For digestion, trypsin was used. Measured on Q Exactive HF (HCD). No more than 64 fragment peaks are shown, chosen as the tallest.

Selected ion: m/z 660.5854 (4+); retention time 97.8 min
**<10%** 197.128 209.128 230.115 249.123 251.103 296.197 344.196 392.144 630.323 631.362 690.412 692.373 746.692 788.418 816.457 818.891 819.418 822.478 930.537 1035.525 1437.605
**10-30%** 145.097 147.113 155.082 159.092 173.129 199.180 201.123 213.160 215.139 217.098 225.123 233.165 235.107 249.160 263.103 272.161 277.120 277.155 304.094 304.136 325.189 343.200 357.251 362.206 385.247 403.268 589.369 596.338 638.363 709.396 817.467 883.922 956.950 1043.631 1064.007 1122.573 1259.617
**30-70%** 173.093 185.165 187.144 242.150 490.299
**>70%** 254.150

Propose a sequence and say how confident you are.
ATVLQTLFEDYVHSSEETVSGAKK
Conf.: 99%

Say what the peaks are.
145.097  a2+
147.113  y1+
155.082  b2-H2O+
173.093  b2+
173.129  internal-TV-CO
185.165  internal-VL-CO
187.144  internal-TL-CO
197.128  y6+++
201.123  internal-TV
213.160  internal-VL
215.139  internal-TL
230.115  internal-QT
242.150  internal-LQ
249.123  internal-FE-CO
254.150  b3-H2O+
272.161  b3+
277.120  internal-FE
325.189  internal-LQT-H2O
343.200  internal-LQT
344.196  internal-SGAK
357.251  a4+
362.206  internal-TLF
385.247  b4+
392.144  internal-FED
403.268  y4+
490.299  y5+
589.369  y6+
596.338  b6-H2O+
630.323  y12++
690.412  y7+
818.891  y15++
956.950  y17++
1035.525  y10+
1064.007  y19++
1122.573  y11+
1259.617  y12+

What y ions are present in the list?
y1, y4, y5, y6, y7, y10, y11, y12, y15, y17 and y19.

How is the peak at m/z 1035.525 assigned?
The peak at m/z 1035.525 is y10+: the last 10 residues (SEETVSGAKK), charge 1+.